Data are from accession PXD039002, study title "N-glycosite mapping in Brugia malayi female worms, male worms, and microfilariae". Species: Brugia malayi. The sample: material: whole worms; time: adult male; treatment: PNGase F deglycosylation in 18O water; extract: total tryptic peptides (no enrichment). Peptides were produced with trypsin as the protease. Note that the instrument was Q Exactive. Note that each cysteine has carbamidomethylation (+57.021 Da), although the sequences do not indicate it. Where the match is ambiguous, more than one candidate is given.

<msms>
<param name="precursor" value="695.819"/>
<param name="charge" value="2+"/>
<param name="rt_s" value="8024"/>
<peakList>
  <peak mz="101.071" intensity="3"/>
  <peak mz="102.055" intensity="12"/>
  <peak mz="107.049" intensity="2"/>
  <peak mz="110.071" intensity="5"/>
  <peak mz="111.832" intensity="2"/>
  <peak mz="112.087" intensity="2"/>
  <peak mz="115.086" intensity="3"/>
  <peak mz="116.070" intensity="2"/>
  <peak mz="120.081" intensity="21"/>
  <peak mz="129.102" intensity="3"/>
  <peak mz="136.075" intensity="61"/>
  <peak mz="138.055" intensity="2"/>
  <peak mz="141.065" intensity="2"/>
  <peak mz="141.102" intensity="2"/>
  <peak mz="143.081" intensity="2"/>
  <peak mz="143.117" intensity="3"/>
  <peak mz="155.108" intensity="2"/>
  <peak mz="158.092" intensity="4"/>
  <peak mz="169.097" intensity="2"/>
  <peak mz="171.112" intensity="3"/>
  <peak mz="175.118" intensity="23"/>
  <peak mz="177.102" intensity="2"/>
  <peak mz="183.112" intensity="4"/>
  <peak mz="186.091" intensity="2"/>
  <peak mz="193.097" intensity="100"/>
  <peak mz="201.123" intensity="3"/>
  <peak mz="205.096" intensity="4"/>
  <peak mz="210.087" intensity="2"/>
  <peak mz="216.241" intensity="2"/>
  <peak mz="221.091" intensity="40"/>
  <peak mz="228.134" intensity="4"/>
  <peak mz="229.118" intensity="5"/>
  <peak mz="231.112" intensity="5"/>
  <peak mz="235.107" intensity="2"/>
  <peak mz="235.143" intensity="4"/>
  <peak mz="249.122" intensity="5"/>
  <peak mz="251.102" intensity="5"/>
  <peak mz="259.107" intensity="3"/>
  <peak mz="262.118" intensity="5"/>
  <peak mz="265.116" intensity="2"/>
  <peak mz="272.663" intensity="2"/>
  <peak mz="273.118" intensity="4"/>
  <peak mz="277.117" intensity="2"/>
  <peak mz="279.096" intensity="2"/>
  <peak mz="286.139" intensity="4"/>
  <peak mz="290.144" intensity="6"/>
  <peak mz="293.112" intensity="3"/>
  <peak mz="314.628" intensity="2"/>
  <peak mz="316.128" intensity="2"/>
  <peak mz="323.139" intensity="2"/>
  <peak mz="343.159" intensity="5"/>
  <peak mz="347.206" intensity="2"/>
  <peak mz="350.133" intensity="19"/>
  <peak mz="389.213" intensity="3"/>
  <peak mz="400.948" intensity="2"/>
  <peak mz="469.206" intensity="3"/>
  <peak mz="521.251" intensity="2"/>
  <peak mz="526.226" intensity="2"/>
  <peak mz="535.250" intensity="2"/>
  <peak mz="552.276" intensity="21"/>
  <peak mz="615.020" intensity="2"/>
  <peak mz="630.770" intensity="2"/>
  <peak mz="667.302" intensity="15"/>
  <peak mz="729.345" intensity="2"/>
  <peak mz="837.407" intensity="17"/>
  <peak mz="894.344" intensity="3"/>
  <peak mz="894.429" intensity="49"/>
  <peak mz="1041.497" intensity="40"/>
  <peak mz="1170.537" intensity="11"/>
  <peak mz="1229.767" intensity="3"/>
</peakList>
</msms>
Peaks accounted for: y1 = 175.118, y2 = 290.144, y3 = 389.213, y4 = 552.276, y5 = 667.302, y7 = 837.407, y8 = 894.429, y9 = 1041.497, y9^2+ = 521.251, y10 = 1170.537, b2 = 221.091, b3 = 350.133, y1-NH3 = 158.092, y2-NH3 = 273.118, y4-NH3 = 535.250, a2 = 193.097, int(GL-CO) = 143.117, int(GL) = 171.112, int(FG-CO) = 177.102, int(LD-CO) = 201.123, int(FG) = 205.096, int(GGL) = 228.134, int(LD) = 229.118, int(EF-CO) = 249.122, int(DY-CO) = 251.102, int(EF-H2O) = 259.107, int(FGG) = 262.118, int(YE-CO) = 265.116, int(EF) = 277.117, int(DY) = 279.096, int(GLD) = 286.139, int(YE) = 293.112, int(GGLD) = 343.159, Imm-E = 102.055, Imm-R-NH3 = 112.087, Imm-F = 120.081, Imm-Y = 136.075
Ranked matches: {"GYEFGGLDYVDR": "99%"}
Modified residues: none; Theoretical neutral mass: 1389.6201 Da; Explained intensity: 87%; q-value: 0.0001; Protein: BMA-PQN-22 (Bma-pqn-22, A0A4E9ETY6); Residues: 130-141; Precursor neutral mass: 1389.623 Da; Order not shown by the fragments: G1-Y2, G6-L7